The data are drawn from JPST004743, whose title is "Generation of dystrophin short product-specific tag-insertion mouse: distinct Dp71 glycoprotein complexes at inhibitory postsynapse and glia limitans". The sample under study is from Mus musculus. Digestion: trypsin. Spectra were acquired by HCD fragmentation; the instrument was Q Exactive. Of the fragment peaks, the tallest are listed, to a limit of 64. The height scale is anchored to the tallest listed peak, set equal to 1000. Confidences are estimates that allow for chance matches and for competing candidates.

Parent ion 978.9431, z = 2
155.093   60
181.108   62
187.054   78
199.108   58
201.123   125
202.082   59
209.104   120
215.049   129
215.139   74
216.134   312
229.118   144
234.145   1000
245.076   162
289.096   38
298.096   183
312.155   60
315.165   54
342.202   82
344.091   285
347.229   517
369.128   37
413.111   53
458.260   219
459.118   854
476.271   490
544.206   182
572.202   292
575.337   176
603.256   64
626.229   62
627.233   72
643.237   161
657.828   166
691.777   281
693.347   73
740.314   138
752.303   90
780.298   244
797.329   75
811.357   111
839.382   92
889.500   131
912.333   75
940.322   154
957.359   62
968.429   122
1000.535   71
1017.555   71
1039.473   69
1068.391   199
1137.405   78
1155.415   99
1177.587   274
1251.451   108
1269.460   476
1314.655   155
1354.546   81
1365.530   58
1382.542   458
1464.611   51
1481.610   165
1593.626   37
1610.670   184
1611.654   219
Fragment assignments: y2 at 234.145; y3 at 347.229; y4 at 476.271; y5 at 575.337; y8 at 889.500; y9 at 1017.555; y10 at 1177.587; y11 at 1314.655; y11++ at 657.828; y12++ at 693.347; b2 at 215.049; b3 at 344.091; b4 at 459.118; b5 at 572.202; b6 at 643.237; b7 at 780.298; b8 at 940.322; b9 at 1068.391; b10 at 1155.415; b11 at 1269.460; b12 at 1382.542; b12++ at 691.777; b13 at 1481.610; b14 at 1610.670; y2-H2O at 216.134; y4-H2O at 458.260; y9-NH3 at 1000.535; b10-H2O at 1137.405; b11-H2O at 1251.451; b11-H2O++ at 626.229; b12-NH3 at 1365.530; b14-NH3 at 1593.626; a2 at 187.054; a5 at 544.206; a7 at 752.303; a8 at 912.333; a12 at 1354.546; internal-AH-CO at 181.108; internal-LS at 201.123; internal-SN at 202.082; internal-AH at 209.104; internal-DL at 229.118; internal-ED at 245.076; internal-C(cam)Q at 289.096; internal-HC(cam) at 298.096; internal-SNL at 315.165; internal-LVE at 342.202
Sequence: C(pyrocam)AEDLAHC(cam)QSNLVELSK
Assignment confidence: more likely than not, 75%
Observed mass: 1955.872 Da